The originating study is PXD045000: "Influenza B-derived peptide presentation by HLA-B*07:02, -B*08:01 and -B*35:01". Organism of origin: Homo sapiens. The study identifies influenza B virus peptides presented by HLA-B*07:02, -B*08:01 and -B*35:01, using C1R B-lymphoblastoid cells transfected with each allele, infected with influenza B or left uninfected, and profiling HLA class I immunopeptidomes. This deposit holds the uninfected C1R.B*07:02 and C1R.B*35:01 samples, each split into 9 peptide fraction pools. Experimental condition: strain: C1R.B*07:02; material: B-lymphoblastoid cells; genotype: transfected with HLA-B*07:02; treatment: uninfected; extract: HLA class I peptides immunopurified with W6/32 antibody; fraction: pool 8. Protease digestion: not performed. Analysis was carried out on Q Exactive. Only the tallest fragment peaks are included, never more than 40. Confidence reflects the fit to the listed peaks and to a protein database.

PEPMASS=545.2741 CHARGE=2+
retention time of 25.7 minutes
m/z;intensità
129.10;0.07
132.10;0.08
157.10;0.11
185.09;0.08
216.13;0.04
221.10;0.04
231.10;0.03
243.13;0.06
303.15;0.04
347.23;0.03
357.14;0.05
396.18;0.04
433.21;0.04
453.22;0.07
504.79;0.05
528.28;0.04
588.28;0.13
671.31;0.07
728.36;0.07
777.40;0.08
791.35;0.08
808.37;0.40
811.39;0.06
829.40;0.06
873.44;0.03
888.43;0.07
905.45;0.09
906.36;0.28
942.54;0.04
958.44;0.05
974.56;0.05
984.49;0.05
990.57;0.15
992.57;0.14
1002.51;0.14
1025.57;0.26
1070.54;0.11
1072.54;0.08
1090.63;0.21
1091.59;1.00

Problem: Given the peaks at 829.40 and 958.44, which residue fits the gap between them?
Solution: Gap: 129.04 | Match: glutamate (E) | Residue mass: 129.04

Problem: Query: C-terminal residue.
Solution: Leucine or isoleucine (L/I).

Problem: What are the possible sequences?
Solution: SPQSKAETEL
Confidence: 99%
Next best: -

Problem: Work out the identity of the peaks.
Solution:
* 132.10 = y1
* 157.10 = a2
* 185.09 = b2
* 243.13 = y2-H2O
* 528.28 = b5
* 728.36 = b7
* 777.40 = y7
* 811.39 = b8-H2O
* 829.40 = b8
* 888.43 = y8-NH3
* 905.45 = y8
* 958.44 = b9
* 984.49 = y9-H2O
* 1002.51 = y9